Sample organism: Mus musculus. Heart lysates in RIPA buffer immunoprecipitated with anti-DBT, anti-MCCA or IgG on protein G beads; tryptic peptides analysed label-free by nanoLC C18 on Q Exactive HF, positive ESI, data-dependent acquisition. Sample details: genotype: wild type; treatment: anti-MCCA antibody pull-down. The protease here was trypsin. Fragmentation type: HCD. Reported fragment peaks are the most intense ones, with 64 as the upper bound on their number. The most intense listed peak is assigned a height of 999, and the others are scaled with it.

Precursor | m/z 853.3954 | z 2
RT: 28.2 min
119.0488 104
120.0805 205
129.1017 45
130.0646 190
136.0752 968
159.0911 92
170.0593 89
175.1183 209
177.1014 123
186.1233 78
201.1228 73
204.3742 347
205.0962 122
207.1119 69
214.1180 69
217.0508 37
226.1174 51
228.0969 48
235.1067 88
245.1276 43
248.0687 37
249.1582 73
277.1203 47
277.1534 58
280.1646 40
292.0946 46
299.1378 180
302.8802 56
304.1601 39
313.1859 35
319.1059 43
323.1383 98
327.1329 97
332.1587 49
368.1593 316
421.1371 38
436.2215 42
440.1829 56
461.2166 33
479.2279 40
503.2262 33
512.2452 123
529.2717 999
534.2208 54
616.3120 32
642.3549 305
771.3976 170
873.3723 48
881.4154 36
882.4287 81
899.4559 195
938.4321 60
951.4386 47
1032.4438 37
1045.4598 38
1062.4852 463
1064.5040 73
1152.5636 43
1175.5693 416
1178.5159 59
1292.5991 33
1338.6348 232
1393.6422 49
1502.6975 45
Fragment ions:
immonium F 120.0805
immonium Y 136.0752
y1 175.1183
a2 177.1014
b2 205.0962
int. PQ 226.1174
int. YL-28 249.1582
int. LM[+31.9898] 277.1203
int. YL 277.1534
int. M[+31.9898]Q 292.0946
int. YY-28 299.1378
y2 304.1601
int. YY 327.1329
b3 368.1593
int. M[+31.9898]QE 421.1371
int. YLM[+31.9898] 440.1829
y4-17 512.2452
y4 529.2717
int. LM[+31.9898]QE 534.2208
y5 642.3549
y6 771.3976
y7-17 882.4287
y7 899.4559
y8-17 1045.4598
y8 1062.4852
y9 1175.5693
y10 1338.6348
Assignment: GFYYLM[+31.9898]QELPQER
Confidence: highly likely
Modified residues: dioxidation on M6
Formula: C77H112N18O24S
Theoretical neutral mass: 1704.7818 Da
Precursor error: -3.2 ppm
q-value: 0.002
Protein match: Long-chain specific acyl-CoA dehydrogenase, mitochondrial (Acadl, P51174)
Measured neutral mass: 1704.776 Da